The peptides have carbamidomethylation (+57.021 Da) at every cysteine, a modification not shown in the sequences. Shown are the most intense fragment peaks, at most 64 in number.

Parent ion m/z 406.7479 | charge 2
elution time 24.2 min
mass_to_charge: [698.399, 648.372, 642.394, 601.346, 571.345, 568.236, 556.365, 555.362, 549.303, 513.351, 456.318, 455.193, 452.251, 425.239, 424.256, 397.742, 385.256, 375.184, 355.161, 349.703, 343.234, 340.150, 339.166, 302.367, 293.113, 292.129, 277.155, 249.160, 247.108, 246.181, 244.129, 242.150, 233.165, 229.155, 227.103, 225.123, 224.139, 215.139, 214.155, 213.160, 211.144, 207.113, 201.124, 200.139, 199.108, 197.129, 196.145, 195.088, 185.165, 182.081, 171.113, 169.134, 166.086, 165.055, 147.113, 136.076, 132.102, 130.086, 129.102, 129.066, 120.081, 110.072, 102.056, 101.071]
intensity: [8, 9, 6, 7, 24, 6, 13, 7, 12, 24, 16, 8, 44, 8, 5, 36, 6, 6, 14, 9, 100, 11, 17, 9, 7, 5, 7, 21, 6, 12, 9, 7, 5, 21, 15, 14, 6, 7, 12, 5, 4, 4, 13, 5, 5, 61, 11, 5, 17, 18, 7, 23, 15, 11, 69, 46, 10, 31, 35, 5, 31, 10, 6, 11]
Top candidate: QLDIPVK
Probability: 99%
Formula: C37H65N9O11
Error: +1.1 ppm
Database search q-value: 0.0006
Identified fragments: 147.113 -> y1; 246.181 -> y2; 343.234 -> y3; 456.318 -> y4; 571.345 -> y5; 242.150 -> b2; 129.102 -> y1-H2O; 130.086 -> y1-NH3; 229.155 -> y2-NH3; 224.139 -> b2-H2O; 225.123 -> b2-NH3; 339.166 -> b3-H2O; 340.150 -> b3-NH3; 452.251 -> b4-H2O; 549.303 -> b5-H2O; 648.372 -> b6-H2O; 101.071 -> a1; 214.155 -> a2; 397.742 -> p-H2O++; 169.134 -> int PV-CO; 197.129 -> int PV; 211.144 -> int IP; 425.239 -> int DIPV

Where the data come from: Sample from Legionella pneumophila. Proteins were digested with trypsin. Instrument: Q Exactive; fragmentation: HCD.